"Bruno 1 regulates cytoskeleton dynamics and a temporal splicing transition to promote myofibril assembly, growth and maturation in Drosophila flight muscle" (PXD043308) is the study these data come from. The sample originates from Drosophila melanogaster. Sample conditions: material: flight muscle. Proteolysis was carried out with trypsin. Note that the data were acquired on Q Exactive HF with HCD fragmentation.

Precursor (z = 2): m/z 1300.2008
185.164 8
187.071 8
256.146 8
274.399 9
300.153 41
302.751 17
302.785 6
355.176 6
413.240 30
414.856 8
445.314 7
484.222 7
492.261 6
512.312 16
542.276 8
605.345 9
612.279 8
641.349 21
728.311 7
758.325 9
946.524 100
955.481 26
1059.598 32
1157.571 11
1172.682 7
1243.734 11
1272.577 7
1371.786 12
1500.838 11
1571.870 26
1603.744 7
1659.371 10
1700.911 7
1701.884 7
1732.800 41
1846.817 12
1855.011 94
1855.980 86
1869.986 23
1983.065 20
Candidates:
- LVEQFGAPWAEQAIIPMILVMSR (prob. 90%)
PTMs: none | Share of listed intensity explained: 45% | Cleavages seen: 11 of 22 | Protein match: Serine/threonine-protein phosphatase PP2A 65 kDa regulatory subunit (Pp2A-29B, P36179) | Species: Drosophila melanogaster | Neutral mass: 2598.387 Da
Peak labels: y4 at 492.261 | y5 +L at 605.345 | y8 +PMI at 946.524 | y9 +I at 1059.598 | y10 +I at 1172.682 | y11 +A at 1243.734 | y12 +Q at 1371.786 | y13 +E at 1500.838 | y14 +A at 1571.870 | y16 +PW at 1855.011 | y18 +GA at 1983.065 | a2 at 185.164 | int(APW) at 355.176 | int(PWAE) at 484.222 | int(PWAEQ) at 612.279
Apparently also in the isolation window: DALLVEINPYAEDAMSGFFALDAK (2+), giving b2 at 187.071 | b4 at 413.240 | b5 at 512.312 | b6 at 641.349 | y11 at 1157.571 | y16 at 1732.800